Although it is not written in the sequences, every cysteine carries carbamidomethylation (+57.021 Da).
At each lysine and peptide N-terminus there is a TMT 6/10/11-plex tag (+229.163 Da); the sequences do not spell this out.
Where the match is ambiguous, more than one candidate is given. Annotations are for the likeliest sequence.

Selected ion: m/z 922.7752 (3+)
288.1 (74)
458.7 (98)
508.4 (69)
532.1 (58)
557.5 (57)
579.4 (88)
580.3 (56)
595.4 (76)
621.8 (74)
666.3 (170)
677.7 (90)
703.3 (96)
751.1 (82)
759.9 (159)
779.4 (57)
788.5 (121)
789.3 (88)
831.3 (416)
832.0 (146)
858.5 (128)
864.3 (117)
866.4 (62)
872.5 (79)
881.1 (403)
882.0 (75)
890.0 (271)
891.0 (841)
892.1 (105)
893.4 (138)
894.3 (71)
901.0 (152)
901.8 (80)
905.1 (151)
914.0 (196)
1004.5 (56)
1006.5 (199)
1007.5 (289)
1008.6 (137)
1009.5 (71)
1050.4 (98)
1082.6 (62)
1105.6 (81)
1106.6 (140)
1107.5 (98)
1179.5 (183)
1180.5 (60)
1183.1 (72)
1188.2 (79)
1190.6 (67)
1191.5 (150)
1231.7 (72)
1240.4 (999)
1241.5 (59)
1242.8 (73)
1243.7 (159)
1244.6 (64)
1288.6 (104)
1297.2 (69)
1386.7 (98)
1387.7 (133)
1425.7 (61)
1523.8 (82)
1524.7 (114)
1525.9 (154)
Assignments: none
Top candidate: unassigned
Neutral mass: 2765.304 Da

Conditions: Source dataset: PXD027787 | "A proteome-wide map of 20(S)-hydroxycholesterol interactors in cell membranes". The sample analysed here came from Mus musculus. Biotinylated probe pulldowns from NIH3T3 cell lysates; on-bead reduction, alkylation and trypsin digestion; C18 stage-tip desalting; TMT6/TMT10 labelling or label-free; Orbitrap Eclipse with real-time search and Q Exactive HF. Conditions of this sample: strain: NIH3T3; material: cell lysate; extract: biotinylated 20(S)-hydroxycholesterol probe pulldown; method: TMT6plex labelling, real-time search. Digestion enzyme: trypsin. These are CID spectra. Fragments were measured at unit resolution, so match them within 0.5 m/z.